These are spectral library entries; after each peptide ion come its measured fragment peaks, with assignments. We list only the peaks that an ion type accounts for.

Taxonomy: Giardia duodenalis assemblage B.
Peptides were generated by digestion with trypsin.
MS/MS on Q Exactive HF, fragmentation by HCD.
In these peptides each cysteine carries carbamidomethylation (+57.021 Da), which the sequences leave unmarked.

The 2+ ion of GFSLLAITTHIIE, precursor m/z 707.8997
[102.055,298] "immonium E"
[110.072,695] "immonium H"
[120.081,999] "immonium F"
[148.061,341] "y1"
[177.102,731] "a2"
[205.097,601] "b2"
[274.119,850] "b3-H2O"
[292.128,763] "b3"
[340.161,348] "internal TTH"
[352.199,248] "internal THI"
[387.203,498] "b4-H2O"
[405.212,182] "b4"
[453.244,573] "internal ITTH"
[490.305,131] "a5"
[511.289,290] "y4"
[518.298,142] "b5"
[826.473,271] "y7"
[897.498,315] "y8"
[1010.580,157] "y9"
[1041.573,210] "b10"
Chance of being right: 99%

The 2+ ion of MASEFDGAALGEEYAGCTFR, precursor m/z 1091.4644
[175.090,60] "a2"
[175.118,68] "y1"
[189.086,31] "internal SE-CO"
[199.071,30] "internal SE-H2O"
[203.085,93] "b2"
[217.082,129] "internal SE"
[244.093,28] "internal DGA"
[270.108,37] "internal ASE-H2O"
[272.106,45] "b3-H2O"
[288.118,30] "internal ASE"
[290.117,64] "b3"
[315.131,27] "internal DGAA"
[320.124,22] "internal FDG"
[322.187,35] "y2"
[346.140,33] "internal SEF-H2O"
[364.150,61] "internal SEF"
[391.164,40] "a4"
[401.148,90] "b4-H2O"
[419.159,66] "b4"
[423.235,52] "y3"
[435.186,27] "internal ASEF"
[479.176,66] "internal SEFD"
[538.235,25] "a5"
[548.216,43] "b5-H2O"
[566.229,30] "b5"
[583.266,40] "y4"
[640.287,199] "y5"
[681.257,39] "b6"
[711.324,179] "y6"
[720.266,40] "b7-H2O"
[791.306,50] "b8-H2O"
[809.310,49] "b8"
[862.339,65] "b9-H2O"
[874.387,186] "y7"
[880.352,56] "b9"
[1003.430,207] "y8"
[1132.470,144] "y9"
[1171.476,29] "y10-H2O"
[1189.493,999] "y10"
[1302.578,510] "y11"
[1373.614,523] "y12"
[1444.651,105] "y13"
[1501.673,317] "y14"
[1616.699,232] "y15"
[1763.771,112] "y16"
Chance of being right: 99%

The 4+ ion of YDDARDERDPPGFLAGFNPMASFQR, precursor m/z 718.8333
[201.105,123] "internal PM-CO"
[205.097,80] "internal GF"
[229.100,80] "internal PM"
[261.159,62] "internal FL"
[262.118,98] "internal FN"
[418.707,437] "y7++"
[450.246,96] "y3"
[537.277,366] "y4"
[568.735,133] "b9++"
[583.322,62] "internal PPGFLA"
[608.315,944] "y5"
[694.294,94] "b12++"
[736.295,102] "b6"
[739.355,377] "y6"
[767.829,383] "b13++"
[824.371,398] "b14++"
[836.407,999] "y7"
[859.888,274] "b15++"
[888.402,902] "b16++"
[950.453,110] "y8"
[961.937,352] "b17++"
[1018.957,635] "b18++"
[1119.433,68] "b9-NH3"
[1136.457,351] "b9"
Chance of being right: 99%

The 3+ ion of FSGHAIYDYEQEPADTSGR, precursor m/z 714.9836
[169.097,38] "internal PA"
[175.119,61] "y1"
[230.113,29] "internal EQ-CO"
[240.097,101] "internal EQ-H2O"
[249.160,77] "internal IY-CO"
[251.103,39] "internal YD-CO"
[258.109,111] "internal EQ"
[277.155,32] "internal IY"
[279.097,48] "internal YD"
[284.126,29] "internal PAD"
[293.111,52] "internal YE"
[319.171,39] "y3"
[352.172,302] "y7++"
[401.192,27] "a4"
[420.220,200] "y4"
[429.188,39] "b4"
[446.202,25] "b8++"
[471.717,26] "y9-H2O++"
[472.223,26] "y9-H2O++ 13C"
[500.225,99] "b5"
[535.247,146] "y5"
[585.310,37] "a6"
[592.258,43] "b10++"
[606.285,137] "y6"
[613.310,178] "b6"
[685.326,28] "y7-H2O"
[703.335,999] "y7"
[776.371,86] "b7"
[814.368,38] "y8-H2O"
[832.380,178] "y8"
[891.399,211] "b8"
[943.412,75] "y9-NH3"
[960.444,72] "y9"
[1036.447,28] "b9-H2O"
[1054.461,170] "b9"
[1183.499,124] "b10"
[1311.564,29] "b11"
[1440.600,48] "b12"
Chance of being right: 99%